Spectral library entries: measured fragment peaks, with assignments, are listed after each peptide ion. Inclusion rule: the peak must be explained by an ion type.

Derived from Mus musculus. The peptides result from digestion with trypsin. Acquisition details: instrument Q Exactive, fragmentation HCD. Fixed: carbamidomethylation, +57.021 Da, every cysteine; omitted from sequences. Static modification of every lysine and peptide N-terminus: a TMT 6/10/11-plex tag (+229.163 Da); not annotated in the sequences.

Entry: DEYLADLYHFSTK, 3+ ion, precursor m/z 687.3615
102.055 5 immonium E
110.071 100 immonium H
120.081 19 immonium F
136.075 42 immonium Y
230.170 68 cleaved tag
257.140 8 HF-CO internal
285.134 8 HF internal
345.196 6 b1
376.275 47 y1
424.745 5 y5++
474.239 8 b2
477.323 11 y2
564.355 37 y3
637.302 18 b3
711.423 33 y4
750.386 13 b4
821.423 9 b5
848.482 8 y5
936.449 54 b6
1049.532 19 b7
1212.596 9 b8
How sure: 0.99

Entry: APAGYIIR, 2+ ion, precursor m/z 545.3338
112.087 8 immonium R-NH3
136.075 23 immonium Y
158.092 17 y1-NH3
175.119 100 y1
226.118 7 PAG internal
230.170 85 cleaved tag
271.176 20 y2-NH3
273.212 35 a1
288.202 8 y2
301.207 40 b1
384.260 6 y3-NH3
389.181 18 PAGY internal
502.265 10 PAGYI internal
526.318 27 b4
661.383 16 a5
689.383 50 b5
692.407 7 y6
789.460 45 y7
How sure: 0.99

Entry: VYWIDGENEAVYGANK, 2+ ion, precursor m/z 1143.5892
230.170 100 cleaved tag
301.243 30 a1
329.238 46 b1
350.149 4 YW internal
376.275 18 y1
464.306 7 a2
490.318 17 y2
492.301 42 b2
561.356 8 y3
618.376 23 y4
650.385 14 a3
678.380 24 b3
781.438 28 y5
791.465 12 b4
880.508 9 y6
906.490 28 b5
951.544 8 y7
1092.557 6 b7
1194.629 4 y9
1335.640 7 b9
1380.692 11 y11
1406.677 9 b10
1495.724 7 y12
1505.745 4 b11
1608.806 4 y13
How sure: 0.99

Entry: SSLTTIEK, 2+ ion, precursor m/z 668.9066
230.170 100 cleaved tag
289.207 5 a1
317.201 10 b1
376.275 32 y1
404.233 14 b2
489.323 8 a3
505.317 16 y2
517.318 10 b3
659.901 5 prec-H2O++
701.400 6 b5-H2O
719.412 8 b5
719.456 5 y4
820.497 11 y5
832.495 7 b6
961.539 9 b7
1020.615 5 y7
How sure: 0.99